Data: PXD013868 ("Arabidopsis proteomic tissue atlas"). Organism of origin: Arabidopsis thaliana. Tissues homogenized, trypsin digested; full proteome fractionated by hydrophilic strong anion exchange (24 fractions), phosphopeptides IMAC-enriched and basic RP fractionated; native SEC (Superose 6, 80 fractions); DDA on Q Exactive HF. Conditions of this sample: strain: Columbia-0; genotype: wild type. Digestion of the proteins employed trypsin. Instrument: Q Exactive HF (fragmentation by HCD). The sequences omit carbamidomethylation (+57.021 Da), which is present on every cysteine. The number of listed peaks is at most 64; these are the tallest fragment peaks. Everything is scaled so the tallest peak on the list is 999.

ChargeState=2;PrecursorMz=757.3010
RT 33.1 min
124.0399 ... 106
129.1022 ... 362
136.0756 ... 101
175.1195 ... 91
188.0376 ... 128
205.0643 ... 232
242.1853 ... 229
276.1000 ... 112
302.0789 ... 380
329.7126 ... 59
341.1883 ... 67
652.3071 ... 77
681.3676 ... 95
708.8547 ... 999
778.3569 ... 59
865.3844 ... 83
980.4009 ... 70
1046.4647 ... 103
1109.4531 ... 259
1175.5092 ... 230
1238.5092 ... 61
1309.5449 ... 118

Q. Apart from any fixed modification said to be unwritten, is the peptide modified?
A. Yes, modified as follows: oxidation on M2.

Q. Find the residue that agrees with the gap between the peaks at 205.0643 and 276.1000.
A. Delta = 71.0357; match: alanine (A) (residue mass 71.0371).

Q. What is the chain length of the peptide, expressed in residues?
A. It has 14 residues.

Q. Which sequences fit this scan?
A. GM[+15.9949]AEEDSSAECGVR
Confidence: high, 99%

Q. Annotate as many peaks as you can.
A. y1 175.1195; y7 778.3569; y8 865.3844; y9 980.4009; y10 1109.4531; y11 1238.5092; y12 1309.5449; b2 205.0643; b3 276.1000

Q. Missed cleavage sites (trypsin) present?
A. No missed sites.

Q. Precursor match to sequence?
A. The calculated m/z equals 757.2983; accordingly, the error equals +3.5 ppm.

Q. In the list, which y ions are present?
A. y1, y7, y8, y9, y10, y11 and y12.

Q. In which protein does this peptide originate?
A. Lipoxygenase 6, chloroplastic (LOX6, Q9CAG3), residues 666 to 679; it is shared, with other genes numbering 3.